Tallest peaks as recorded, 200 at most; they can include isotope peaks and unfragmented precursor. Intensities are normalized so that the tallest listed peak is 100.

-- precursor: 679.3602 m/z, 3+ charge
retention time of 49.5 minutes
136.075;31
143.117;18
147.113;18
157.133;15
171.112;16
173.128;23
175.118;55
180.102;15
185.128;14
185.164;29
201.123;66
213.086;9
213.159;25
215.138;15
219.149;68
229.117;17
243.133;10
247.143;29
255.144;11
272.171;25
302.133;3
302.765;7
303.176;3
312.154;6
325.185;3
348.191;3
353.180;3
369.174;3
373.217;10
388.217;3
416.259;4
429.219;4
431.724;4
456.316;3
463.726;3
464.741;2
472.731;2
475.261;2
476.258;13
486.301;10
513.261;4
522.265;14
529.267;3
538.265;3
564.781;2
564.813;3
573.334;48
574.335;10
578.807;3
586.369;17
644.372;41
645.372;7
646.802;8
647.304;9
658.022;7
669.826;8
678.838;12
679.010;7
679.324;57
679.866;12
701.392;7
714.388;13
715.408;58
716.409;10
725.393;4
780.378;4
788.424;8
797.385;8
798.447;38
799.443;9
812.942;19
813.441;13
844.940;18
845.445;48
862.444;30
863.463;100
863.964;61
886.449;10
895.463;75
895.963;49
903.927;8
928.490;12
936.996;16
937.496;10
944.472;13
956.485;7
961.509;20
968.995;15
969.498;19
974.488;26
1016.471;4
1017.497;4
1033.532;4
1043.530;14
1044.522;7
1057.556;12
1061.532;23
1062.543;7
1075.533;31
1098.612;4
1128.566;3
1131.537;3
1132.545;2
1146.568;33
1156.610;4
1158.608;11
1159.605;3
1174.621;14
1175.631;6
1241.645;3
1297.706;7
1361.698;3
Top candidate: VFTGNRPTTSIM(+15.99)AASLTPR
Confidence: 99%
PTMs: oxidation on M12
Mass error: +3.3 ppm
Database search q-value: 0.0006
Precursor neutral mass: 2035.059 Da
Stretches of unproven order: G4-R6, P7-S10
Peak annotations: 173.128: internal SI-CO | 175.118: y1 | 201.123: internal SI | 215.138: internal LT | 219.149: a2 | 247.143: b2 | 255.144: y2-NH3 | 272.171: y2 | 348.191: b3 | 373.217: y3 | 429.219: internal TGNR | 431.724: y8^2 | 486.301: y4 | 522.265: b10-H2O^2 | 573.334: y5 | 574.335: y5 isotope | 578.807: b11-H2O^2 | 644.372: y6 | 645.372: y6 isotope | 647.304: internal PTTSIM(+15.99) | 658.022: parent-CH4SO^3 | 715.408: y7 | 716.409: y7 isotope | 798.447: y8-CH4SO | 799.443: y8-CH4SO isotope | 812.942: y16-CH4SO^2 | 813.441: y16-CH4SO^2 isotope | 844.940: y16^2 | 862.444: y8 | 863.463: y17-CH4SO^2 | 863.964: y17-CH4SO^2 isotope | 886.449: y17-H2O^2 | 895.463: y17^2 | 895.963: y17^2 isotope | 936.996: y18-CH4SO^2 | 937.496: y18-CH4SO^2 isotope | 956.485: b9-H2O | 968.995: y18^2 | 969.498: y18^2 isotope | 1043.530: b10-H2O | 1061.532: b10 | 1062.543: b10 isotope | 1156.610: b11-H2O | 1174.621: b11 | 1175.631: b11 isotope | 1297.706: y13-CH4SO | 1361.698: y13

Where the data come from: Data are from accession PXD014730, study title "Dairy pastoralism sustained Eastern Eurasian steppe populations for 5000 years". Recorded for this sample: organism: Homo sapiens (ancient); material: dental calculus; extract: demineralized, SP3 protein extraction. The peptides result from digestion with trypsin. Instrument | Q Exactive.